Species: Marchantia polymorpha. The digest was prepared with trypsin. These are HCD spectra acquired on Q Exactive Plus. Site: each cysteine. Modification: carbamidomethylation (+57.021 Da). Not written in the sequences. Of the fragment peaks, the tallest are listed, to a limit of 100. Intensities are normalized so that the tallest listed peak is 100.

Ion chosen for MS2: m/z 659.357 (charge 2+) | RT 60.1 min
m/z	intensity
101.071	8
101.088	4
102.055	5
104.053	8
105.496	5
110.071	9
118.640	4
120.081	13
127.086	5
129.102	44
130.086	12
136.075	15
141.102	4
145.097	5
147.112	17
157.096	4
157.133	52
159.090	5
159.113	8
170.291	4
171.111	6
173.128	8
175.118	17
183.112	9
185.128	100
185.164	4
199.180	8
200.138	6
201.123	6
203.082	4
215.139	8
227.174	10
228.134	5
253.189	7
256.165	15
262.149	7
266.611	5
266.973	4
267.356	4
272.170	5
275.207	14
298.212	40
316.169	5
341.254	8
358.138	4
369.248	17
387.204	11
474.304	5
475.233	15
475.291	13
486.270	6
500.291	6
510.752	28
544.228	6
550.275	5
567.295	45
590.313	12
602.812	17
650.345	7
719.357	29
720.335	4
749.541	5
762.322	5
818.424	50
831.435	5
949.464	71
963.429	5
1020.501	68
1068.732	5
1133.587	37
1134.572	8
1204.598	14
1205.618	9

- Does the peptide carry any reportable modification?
  No modification to report.

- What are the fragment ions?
  185.128 = b2, 949.464 = y8, 1020.501 = y9, 157.133 = a2, 818.424 = y7, 567.295 = y10²⁺, 129.102 = y1-H2O, 298.212 = b3, 1133.587 = y10, 719.357 = y6, 510.752 = y9²⁺, 147.112 = y1, 602.812 = y11²⁺, 369.248 = b4, 256.165 = int(ALA), 475.233 = y8²⁺, 275.207 = y2, 475.291 = y4, 130.086 = y1-NH3, 590.313 = y5, 387.204 = int(ALAM), 341.254 = a4, 104.053 = M immonium, 650.345 = p-H2O²⁺, 500.291 = b5, 316.169 = int(LAM), 102.055 = E immonium, 203.082 = int(AM)

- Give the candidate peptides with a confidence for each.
  1. IALAMVEDAEKK	99%

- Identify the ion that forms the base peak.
  m/z 185.128 represents b2, namely the first 2 residues (IA), charge 1+.

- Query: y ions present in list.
  y1, y2, y4, y5, y6, y7, y8, y9, y10 and y11.